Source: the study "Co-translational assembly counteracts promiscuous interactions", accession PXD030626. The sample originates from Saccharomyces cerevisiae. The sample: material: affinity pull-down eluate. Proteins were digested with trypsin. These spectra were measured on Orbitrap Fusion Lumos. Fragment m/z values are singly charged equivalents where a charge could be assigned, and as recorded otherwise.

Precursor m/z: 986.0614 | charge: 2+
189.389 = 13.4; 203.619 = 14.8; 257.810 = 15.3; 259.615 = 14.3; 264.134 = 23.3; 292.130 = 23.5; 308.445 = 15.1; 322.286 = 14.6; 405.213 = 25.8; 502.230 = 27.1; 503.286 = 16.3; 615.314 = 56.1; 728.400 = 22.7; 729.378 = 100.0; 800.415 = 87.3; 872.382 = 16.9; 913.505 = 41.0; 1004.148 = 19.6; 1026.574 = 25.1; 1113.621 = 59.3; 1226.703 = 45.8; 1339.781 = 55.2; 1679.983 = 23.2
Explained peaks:
y4	503.286
y6	729.378
y7	800.415
y8	913.505
y9	1026.574
y10	1113.621
y11	1226.703
y15	1679.983
b2	292.130
b3	405.213
b12	1339.781
b4-17	502.230
b5-17	615.314
b6-17	728.400
a2	264.134
Sequence: QYLNLLLSLIAPENELK, probability 99%
Modifications: none
Molecular formula: C91H151N21O27
Precursor mass error: -0.3 ppm
Backbone bonds with an ion: 10 of 16
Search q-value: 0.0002
Protein match: ARF guanine-nucleotide exchange factor 2 (GEA2, P39993)
Residues: 334-350
Observed mass: 1970.108 Da
Stretches of unproven order: Q1-Y2, N4-L6, N14-K17